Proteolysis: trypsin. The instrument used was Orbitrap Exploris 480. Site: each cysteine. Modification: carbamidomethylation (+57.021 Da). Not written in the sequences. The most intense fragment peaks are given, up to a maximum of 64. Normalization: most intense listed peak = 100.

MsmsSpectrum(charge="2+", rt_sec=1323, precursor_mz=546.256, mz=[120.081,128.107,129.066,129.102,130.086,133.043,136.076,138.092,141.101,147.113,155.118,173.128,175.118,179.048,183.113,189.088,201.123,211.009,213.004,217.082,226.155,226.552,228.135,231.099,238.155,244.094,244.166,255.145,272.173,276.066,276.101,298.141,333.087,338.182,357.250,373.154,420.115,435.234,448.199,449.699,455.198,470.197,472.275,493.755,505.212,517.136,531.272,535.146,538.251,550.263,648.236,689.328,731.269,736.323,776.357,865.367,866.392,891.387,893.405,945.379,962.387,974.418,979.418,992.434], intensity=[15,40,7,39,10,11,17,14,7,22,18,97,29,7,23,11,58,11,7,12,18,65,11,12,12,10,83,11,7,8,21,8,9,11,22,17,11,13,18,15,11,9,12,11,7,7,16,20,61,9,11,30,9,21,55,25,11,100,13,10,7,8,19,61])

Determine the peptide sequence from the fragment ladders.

Converting the precursor at m/z 546.256 (2+) to neutral mass gives 1090.497 Da.

The y series is read from the C-terminus and starts from water plus a proton (19.018):
y1 147.113: +128.095 = K
y2 244.166: +97.053 = P
y3 357.250: +113.084 = L/I
y4 472.275: +115.025 = D
y6 689.328: +217.053 = a gap that may be C(+57.02) + G (this step gives no order)
y7 776.357: +87.029 = S
y8 891.387: +115.030 = D
y9 992.434: +101.047 = T
Difference between MH+ and the last y ion: 99.07 = V

The steps fix VTDS(217.053 Da)DLPK, where a mass stands for residues that they leave open. Mass does not tell L from I, so L stands for either.

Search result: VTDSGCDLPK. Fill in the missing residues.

217.053 = GC(cam) (calculated 217.052)
Whole peptide: calculated 1090.496 Da, measured 1090.497.

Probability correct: 99%
Assignments: 147.113: y1+ | 244.166: y2+ | 357.250: y3+ | 472.275: y4+ | 689.328: y6+ | 776.357: y7+ | 891.387: y8+ | 992.434: y9+ | 201.123: b2+ | 129.102: y1-H2O+ | 130.086: y1-NH3+ | 226.155: y2-H2O+ | 974.418: y9-H2O+ | 183.113: b2-H2O+ | 298.141: b3-H2O+ | 173.128: a2+ | 189.088: int(TD-CO) | 217.082: int(TD) | 276.066: int(CD) | 333.087: int(GCD) | 420.115: int(DSGC) | 133.043: immonium C(cam)